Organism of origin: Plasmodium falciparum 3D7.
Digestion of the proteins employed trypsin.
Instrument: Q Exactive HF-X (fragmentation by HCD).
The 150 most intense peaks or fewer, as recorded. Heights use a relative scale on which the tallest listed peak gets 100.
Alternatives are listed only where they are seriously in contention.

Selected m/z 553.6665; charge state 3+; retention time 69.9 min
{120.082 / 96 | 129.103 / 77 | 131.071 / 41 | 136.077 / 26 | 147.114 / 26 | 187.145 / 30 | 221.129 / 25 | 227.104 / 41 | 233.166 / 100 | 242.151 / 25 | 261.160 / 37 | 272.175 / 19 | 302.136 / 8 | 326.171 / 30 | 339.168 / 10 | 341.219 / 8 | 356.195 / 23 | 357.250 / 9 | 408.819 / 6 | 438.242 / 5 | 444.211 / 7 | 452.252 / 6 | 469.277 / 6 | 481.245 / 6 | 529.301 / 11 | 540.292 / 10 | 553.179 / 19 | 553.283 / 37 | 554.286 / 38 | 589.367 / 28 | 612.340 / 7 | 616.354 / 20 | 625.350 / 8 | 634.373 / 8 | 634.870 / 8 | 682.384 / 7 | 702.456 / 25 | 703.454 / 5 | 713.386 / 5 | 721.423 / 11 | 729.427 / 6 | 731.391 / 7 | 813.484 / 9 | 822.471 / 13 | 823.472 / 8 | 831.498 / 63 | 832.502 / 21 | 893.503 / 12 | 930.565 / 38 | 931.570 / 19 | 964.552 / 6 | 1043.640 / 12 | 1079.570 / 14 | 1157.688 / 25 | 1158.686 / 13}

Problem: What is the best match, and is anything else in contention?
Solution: IFIQNLVELSNIKK (0.99)

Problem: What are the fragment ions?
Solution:
y1 147.114
y5 589.367
y6 702.456
y7 831.498
y8 930.565
y9 1043.640
y10 1157.688
b2 261.160
b5 616.354
b6 729.427
y1-18 129.103
y7-18 813.484
y11-18^2 634.373
a2 233.166
int. IQ 242.151
int. IQN 356.195
int. ELSN 444.211
int. IQNL 469.277
imm. F 120.082
y11-18^2 iso1 634.870
y6 iso1 703.454
y7 iso1 832.502
y8 iso1 931.570
y10 iso1 1158.686
Likely also present: TLKGETTTEAVDAATAEKVFK, 4+, precursor 553.29. Ions: b5 529.301, y6 721.423, b7 731.391, y7 822.471, y9 964.552, y10 1079.570